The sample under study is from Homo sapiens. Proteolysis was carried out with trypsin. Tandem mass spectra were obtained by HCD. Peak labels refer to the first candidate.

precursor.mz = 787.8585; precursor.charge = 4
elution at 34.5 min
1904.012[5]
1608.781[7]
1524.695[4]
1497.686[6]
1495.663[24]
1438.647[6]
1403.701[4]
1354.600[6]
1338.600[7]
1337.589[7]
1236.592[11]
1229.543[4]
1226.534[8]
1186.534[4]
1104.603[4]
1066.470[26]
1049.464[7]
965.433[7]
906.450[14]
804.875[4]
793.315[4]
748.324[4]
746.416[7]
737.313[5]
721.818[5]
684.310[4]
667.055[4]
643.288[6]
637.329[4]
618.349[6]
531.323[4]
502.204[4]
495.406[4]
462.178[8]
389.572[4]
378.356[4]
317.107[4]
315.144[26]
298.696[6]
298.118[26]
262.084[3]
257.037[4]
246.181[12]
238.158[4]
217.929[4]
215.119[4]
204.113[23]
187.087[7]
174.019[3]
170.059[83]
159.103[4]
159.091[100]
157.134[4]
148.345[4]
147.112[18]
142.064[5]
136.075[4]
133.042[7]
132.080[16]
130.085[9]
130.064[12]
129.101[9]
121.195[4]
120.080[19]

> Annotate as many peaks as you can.
147.112 y1, 246.181 y2, 531.323 y4, 618.349 y5, 746.416 y6, 906.450 y7, 1066.470 y8, 1236.592 y10, 1438.647 y12, 1495.663 y13, 748.324 y13 2+, 804.875 y14 2+, 315.144 b2, 462.178 b3, 129.101 y1-H2O, 130.085 y1-NH3, 1049.464 y8-NH3, 1229.543 y22-H2O 2+, 298.118 b2-NH3, 262.084 int(M(+15.99)N), 317.107 int(GSDG), 120.080 immonium F, 133.042 immonium C(cam), 136.075 immonium Y, 159.091 immonium W

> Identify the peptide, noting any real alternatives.
WQM(+15.99)NPYDRGSAFAIGSDGLC(+57.02)C(+57.02)QSREVK
Conf.: 99%

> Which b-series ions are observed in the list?
b2 and b3.

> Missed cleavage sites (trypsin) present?
2, on the C-terminal side of R8 and R24.